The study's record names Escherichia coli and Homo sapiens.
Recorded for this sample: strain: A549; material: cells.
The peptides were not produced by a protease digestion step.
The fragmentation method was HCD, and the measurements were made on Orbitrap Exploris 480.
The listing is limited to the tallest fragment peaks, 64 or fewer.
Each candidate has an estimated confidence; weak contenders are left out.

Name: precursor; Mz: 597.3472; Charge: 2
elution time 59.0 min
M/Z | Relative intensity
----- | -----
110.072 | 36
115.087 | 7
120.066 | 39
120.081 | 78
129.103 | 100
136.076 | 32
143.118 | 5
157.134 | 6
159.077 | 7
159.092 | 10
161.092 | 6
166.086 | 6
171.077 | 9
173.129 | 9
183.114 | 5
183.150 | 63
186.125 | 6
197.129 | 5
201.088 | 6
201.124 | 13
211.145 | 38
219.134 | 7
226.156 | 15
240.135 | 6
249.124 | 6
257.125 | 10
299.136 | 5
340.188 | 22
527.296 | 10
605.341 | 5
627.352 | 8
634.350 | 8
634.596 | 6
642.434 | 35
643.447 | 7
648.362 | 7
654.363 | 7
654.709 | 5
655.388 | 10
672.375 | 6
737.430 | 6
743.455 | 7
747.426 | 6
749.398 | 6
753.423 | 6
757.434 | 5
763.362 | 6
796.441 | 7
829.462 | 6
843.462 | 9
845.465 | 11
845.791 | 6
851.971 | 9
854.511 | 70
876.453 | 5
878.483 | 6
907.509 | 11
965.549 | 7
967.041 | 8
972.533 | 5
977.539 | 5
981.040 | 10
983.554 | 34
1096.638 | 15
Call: PLEPDVRAVVV - secure
Error: -1.4 ppm | Matched intensity: 31% | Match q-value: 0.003
Peak labels: y6 at 642.434; y8 at 854.511; y9 at 983.554; y10 at 1096.638; b2 at 211.145; b3 at 340.188; b8 at 878.483; b9 at 977.539; y9-H2O at 965.549; a2 at 183.150